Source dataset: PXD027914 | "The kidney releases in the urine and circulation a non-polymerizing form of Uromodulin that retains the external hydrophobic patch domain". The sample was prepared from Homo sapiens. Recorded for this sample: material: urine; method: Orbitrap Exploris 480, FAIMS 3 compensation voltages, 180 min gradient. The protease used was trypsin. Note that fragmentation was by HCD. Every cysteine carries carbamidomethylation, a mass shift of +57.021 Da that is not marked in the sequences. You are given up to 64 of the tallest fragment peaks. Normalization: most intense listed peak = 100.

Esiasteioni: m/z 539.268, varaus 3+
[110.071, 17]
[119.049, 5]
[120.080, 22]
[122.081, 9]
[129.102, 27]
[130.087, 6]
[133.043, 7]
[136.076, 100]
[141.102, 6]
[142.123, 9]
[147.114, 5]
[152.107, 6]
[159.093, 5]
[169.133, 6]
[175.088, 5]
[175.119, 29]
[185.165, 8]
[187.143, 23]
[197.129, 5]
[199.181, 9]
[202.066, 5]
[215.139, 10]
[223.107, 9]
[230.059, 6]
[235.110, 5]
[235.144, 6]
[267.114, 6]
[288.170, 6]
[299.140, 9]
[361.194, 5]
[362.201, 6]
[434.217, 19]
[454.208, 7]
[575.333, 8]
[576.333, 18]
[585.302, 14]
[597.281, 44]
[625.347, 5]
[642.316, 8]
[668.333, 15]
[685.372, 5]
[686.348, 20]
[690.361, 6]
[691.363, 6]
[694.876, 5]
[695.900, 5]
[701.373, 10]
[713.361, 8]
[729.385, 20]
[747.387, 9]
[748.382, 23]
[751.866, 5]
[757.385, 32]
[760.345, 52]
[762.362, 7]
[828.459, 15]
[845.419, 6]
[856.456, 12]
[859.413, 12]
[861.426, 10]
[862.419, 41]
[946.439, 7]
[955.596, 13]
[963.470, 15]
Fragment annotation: 133.043 imm(C(cam)), 136.076 imm(Y), 175.119 y1, 299.140 y4(2+), 434.217 y3, 585.302 b5, 597.281 y4, 668.333 b6-H2O, 686.348 b6, 729.385 a7, 751.866 y12(2+), 757.385 b7, 760.345 y5, 828.459 a8, 856.456 b8, 859.413 y6
Candidate: LRAEDTAVYYCVR (confidence 99%)
Modifications: only the fixed ones | Calculated mass: 1614.7824 Da | Backbone bonds with an ion: 8 of 12 | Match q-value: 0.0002 | Protein match: Probable non-functional immunoglobulin heavy variable 3-35 (IGHV3-35, A0A0C4DH35) | Species: Homo sapiens | Termini: one end was not made by the enzyme | Order not fixed by the main ion series: R2-D5, C11-V12